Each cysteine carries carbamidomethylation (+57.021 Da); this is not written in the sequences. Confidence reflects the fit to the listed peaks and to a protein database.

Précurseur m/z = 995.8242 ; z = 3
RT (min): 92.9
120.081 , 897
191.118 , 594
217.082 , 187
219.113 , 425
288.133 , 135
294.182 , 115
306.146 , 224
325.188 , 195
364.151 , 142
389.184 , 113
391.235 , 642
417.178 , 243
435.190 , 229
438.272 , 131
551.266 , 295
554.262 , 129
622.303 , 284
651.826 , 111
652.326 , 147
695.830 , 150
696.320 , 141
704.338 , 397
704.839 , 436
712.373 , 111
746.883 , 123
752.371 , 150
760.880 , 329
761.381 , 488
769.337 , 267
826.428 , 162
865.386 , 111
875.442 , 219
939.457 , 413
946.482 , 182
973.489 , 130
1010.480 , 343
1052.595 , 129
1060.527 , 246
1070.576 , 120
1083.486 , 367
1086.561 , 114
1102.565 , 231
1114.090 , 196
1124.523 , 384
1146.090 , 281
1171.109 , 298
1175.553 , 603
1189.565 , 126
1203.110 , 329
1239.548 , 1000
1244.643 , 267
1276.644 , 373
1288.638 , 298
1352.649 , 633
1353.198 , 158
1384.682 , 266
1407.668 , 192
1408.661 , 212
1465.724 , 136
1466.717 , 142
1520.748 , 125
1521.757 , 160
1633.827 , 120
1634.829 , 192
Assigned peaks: y2 (294.182), y3 (391.235), y4 (551.266), y5 (622.303), y6 (769.337), y9 (1010.480), y10 (1124.523), y11 (1239.548), y13 (1465.724), b2 (219.113), b3 (306.146), b4 (435.190), b10 (1083.486), b13 (1407.668), b13++ (704.338), b14 (1520.748), b14++ (760.880), b15 (1633.827), y8-CH4SO (875.442), y9-CH4SO (946.482), y10-CH4SO (1060.527), y11-CH4SO (1175.553), y12-CH4SO (1288.638), b3-H2O (288.133), b4-H2O (417.178), b13-NH3++ (695.830), b14-NH3++ (752.371), a2 (191.118), int(SE) (217.082), int(PLN) (325.188), int(SEF) (364.151), int(AGIM[+15.9949]) (389.184), int(PLNI) (438.272), imm(F) (120.081), b13++ isotope (704.839), b14++ isotope (761.381), b13 isotope (1408.661), y13 isotope (1466.717), b14 isotope (1521.757), b15 isotope (1634.829)
Match: FASEFNSSGRPLNILIN[+0.9840]NAGIM[+15.9949]ACPFK, strong
Chemical formula: C132H205N35O40S2; Calculated monoisotopic mass: 2984.4524 Da; Precursor mass error: -0.6 ppm; Share of listed intensity explained: 70%; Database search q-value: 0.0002; Neutral mass: 2984.451 Da; Stretches of unproven order: F1-A2, F5-R10, P11-N13, A19-I21, F26-K27

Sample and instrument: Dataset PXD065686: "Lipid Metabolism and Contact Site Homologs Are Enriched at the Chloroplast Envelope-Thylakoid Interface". In terms of species, the sample is from Lathyrus oleraceus. Sample details: material: chloroplast membrane fraction; extract: sucrose gradient membrane fraction, in-gel tryptic digest. Proteins were digested with trypsin. Recorded on Orbitrap Eclipse.